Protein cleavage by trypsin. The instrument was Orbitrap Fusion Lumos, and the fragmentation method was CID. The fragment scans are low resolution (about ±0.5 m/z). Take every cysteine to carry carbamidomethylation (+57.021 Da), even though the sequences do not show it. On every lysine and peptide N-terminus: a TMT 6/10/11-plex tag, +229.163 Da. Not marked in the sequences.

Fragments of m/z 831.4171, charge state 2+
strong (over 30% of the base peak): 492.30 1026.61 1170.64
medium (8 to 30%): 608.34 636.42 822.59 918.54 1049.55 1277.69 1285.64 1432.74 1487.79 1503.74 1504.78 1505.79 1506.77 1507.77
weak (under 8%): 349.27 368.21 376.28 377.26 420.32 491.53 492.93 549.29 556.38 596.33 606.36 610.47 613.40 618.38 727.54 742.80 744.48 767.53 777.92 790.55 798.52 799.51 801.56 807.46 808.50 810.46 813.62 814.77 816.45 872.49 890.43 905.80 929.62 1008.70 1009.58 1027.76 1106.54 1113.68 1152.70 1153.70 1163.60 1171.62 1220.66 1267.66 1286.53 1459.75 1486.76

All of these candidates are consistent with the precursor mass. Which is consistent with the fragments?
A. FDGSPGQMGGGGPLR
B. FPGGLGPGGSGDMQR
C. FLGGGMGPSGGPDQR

The answer is A, FDGSPGQMGGGGPLR. The matched b and y ions number 21 for A, 7 for B and 4 for C.

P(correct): 99%
Ions assigned:
349.27: a1
368.21: y3-17
377.26: b1
492.30: b2
549.29: b3
556.38: y6
596.33: y7-17
608.34: a4
613.40: y7
618.38: b4-18
636.42: b4
744.48: y8
790.55: b6
822.59: parent-18^2
872.49: y9
918.54: b7
929.62: y10
1009.58: y11-17
1026.61: y11
1027.76: y11 M+1
1049.55: b8
1106.54: b9
1113.68: y12
1152.70: y13-18
1153.70: y13-17
1163.60: b10
1170.64: y13
1171.62: y13 M+1
1220.66: b11
1267.66: y14-18
1277.69: b12
1285.64: y14
1286.53: y14 M+1
1459.75: a14
1487.79: b14